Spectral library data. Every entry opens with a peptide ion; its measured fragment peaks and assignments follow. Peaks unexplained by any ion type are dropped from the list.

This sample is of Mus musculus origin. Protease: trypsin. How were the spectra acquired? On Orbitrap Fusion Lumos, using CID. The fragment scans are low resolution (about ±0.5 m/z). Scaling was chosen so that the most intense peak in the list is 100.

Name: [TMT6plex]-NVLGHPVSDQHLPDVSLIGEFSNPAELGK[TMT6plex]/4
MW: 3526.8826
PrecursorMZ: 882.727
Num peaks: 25
376.31 3 y1
422.28 5 y6++
433.29 25 y2
434.21 3 y2 13C
546.44 11 y3
707.48 5 b11++
718.06 10 b18+++
750.31 4 b5
764.15 9 b12++
780.09 20 b20+++
828.90 19 b21+++
843.39 19 y6
844.37 10 y6 13C
858.19 14 b22+++
870.02 7 b14++
919.55 6 b15++
928.38 8 b24+++ or b7-H2O
995.22 54 b26+++
1019.62 5 b17++
1032.92 100 b27+++
1044.57 6 y8
1045.39 4 y8 13C
1051.90 21 b28+++
1169.48 10 b20++
1343.65 10 b23++
Estimated confidence: 99%

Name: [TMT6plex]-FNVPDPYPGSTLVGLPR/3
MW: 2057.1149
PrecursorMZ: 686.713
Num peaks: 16
272.07 6 y2
385.32 9 y3
442.37 26 y4
450.22 31 y9++
498.80 100 y10++
541.37 20 y5
590.27 19 b3
702.98 6 b11++
750.36 35 b12-H2O++
802.35 28 b5
808.79 30 b13++
837.39 21 b14++
841.86 20 y16++
893.91 19 b15++
996.54 45 y10
1062.57 71 b7
Estimated confidence: 95%

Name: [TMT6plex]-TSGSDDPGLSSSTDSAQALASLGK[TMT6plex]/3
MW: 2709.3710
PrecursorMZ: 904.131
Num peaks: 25
376.40 32 y1
433.33 81 y2
546.38 13 y3
633.45 53 y4
677.25 19 b5
704.29 23 y5
792.16 17 b6
793.14 9 b6 13C
817.31 16 y6 or y15-H2O++
870.51 12 y7-H2O
871.47 27 y7-NH3 or b7-H2O
888.63 27 y7
947.25 74 b18++
994.99 21 b19-H2O++
1003.97 58 b19++
1030.56 13 b20-H2O++
1039.56 100 b20++
1059.35 40 b9
1082.93 24 b21++
1087.83 9 y9
1130.53 100 b22-H2O++
1146.62 12 b10
1159.00 14 b23-H2O++
1167.95 21 b23++
1421.35 7 b13
Estimated confidence: 99%